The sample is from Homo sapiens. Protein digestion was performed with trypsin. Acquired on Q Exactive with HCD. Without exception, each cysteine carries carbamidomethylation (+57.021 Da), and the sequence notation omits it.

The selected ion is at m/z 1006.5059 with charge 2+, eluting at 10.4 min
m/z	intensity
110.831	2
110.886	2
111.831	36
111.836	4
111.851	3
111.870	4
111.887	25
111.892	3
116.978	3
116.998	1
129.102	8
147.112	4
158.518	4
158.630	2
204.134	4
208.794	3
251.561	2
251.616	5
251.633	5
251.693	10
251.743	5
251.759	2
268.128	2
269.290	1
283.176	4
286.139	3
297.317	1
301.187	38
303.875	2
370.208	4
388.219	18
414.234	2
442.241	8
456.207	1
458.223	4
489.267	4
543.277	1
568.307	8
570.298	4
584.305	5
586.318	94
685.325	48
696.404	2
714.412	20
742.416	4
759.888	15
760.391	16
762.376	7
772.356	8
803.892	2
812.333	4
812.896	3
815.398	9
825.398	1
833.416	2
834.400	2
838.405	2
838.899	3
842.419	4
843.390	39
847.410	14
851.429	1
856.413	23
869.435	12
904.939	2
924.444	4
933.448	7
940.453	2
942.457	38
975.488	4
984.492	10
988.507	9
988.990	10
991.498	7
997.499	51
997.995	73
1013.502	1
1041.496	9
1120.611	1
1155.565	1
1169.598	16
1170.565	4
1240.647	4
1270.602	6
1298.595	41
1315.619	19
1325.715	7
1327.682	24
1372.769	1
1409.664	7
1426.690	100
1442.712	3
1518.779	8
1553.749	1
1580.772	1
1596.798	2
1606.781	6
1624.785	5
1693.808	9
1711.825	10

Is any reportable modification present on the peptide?
No, nothing to report.

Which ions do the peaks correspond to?
147.112  y1
204.134  y2
301.187  y3
388.219  y4
489.267  y5
586.318  y6
714.412  y7
1240.647  y12
1327.682  y13
1442.712  y14
442.241  b4
570.298  b5
685.325  b6
772.356  b7
843.390  b8
940.453  b9
1041.496  b10
1298.595  b12
1426.690  b13
762.376  b14²⁺
1624.785  b15
812.896  b15²⁺
1711.825  b16
856.413  b16²⁺
904.939  b17²⁺
933.448  b18²⁺
129.102  y1-H2O
283.176  y3-H2O
370.208  y4-H2O
568.307  y6-H2O
696.404  y7-H2O
1553.749  y15-NH3
1409.664  b13-NH3
1606.781  b15-H2O
803.892  b15-H2O²⁺
1693.808  b16-H2O
847.410  b16-H2O²⁺
924.444  b18-H2O²⁺
815.398  a8
1013.502  a10
1270.602  a12
1596.798  a15
997.499  precursor-H2O²⁺
997.995  precursor-NH3²⁺
268.128  internal VGE-H2O
286.139  internal VGE
414.234  internal KPTS
456.207  internal PTQE
584.305  internal PTQEK

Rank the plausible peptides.
RVGEQDSAPTQEKPTSPGK (confidence 99%)

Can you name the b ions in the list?
b4, b5, b6, b7, b8, b9, b10, b12, b13, b14, b15, b16, b17 and b18.

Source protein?
Sorbin and SH3 domain-containing protein 1 (SORBS1, Q9BX66), residues 335 to 353.